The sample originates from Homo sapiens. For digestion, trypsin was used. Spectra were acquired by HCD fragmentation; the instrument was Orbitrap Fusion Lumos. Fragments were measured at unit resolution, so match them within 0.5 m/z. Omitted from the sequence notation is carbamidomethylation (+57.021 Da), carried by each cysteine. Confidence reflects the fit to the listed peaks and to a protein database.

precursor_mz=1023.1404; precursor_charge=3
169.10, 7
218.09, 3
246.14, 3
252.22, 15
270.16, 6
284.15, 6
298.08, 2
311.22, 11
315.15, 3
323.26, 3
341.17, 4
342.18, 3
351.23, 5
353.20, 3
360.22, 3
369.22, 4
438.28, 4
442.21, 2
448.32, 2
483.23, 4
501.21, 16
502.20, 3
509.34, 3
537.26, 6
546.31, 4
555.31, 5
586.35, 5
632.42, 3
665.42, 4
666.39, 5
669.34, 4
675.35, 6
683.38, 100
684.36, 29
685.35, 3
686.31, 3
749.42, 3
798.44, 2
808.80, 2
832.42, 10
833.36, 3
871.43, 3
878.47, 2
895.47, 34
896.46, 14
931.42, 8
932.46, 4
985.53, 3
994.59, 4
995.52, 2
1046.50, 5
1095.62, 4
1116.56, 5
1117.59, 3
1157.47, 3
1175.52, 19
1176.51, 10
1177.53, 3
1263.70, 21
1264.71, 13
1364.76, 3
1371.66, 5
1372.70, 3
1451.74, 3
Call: CGPGEPAYVDEPVNMSTPATVPDPPENVK (prob. 99%)
PTMs: only the fixed ones; Chemical formula: C132H203N33O47S2; Share of listed intensity explained: 74%; Backbone bonds with an ion: 20 of 28; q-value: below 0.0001; Measured neutral mass: 3066.399 Da
Fragment ions:
169.10, 7 <none>
218.09, 3 <b2>
246.14, 3 <y2>
252.22, 15 <none>
270.16, 6 <none>
284.15, 6 <none>
298.08, 2 <none>
311.22, 11 <none>
315.15, 3 <b3>
323.26, 3 <none>
341.17, 4 <none>
342.18, 3 <none>
351.23, 5 <none>
353.20, 3 <none>
360.22, 3 <y3>
369.22, 4 <none>
438.28, 4 <none>
442.21, 2 <none>
448.32, 2 <y8^2>
483.23, 4 <b5-H2O>
501.21, 16 <b5>
502.20, 3 <b5 13C>
509.34, 3 <none>
537.26, 6 <none>
546.31, 4 <none>
555.31, 5 <none>
586.35, 5 <y5>
632.42, 3 <y12^2>
665.42, 4 <y6-H2O>
666.39, 5 <y6-NH3>
669.34, 4 <b7>
675.35, 6 <none>
683.38, 100 <y6>
684.36, 29 <y6 13C>
685.35, 3 <none>
686.31, 3 <none>
749.42, 3 <none>
798.44, 2 <y7>
808.80, 2 <none>
832.42, 10 <b8>
833.36, 3 <b8 13C>
871.43, 3 <none>
878.47, 2 <y8-NH3>
895.47, 34 <y8>
896.46, 14 <y8 13C>
931.42, 8 <b9>
932.46, 4 <b9 13C>
985.53, 3 <none>
994.59, 4 <y9>
995.52, 2 <y9 13C>
1046.50, 5 <b10>
1095.62, 4 <y10>
1116.56, 5 <none>
1117.59, 3 <none>
1157.47, 3 <b11-H2O>
1175.52, 19 <b11>
1176.51, 10 <b11 13C>
1177.53, 3 <none>
1263.70, 21 <y12>
1264.71, 13 <y12 13C>
1364.76, 3 <y13>
1371.66, 5 <b13>
1372.70, 3 <b13 13C>
1451.74, 3 <y14>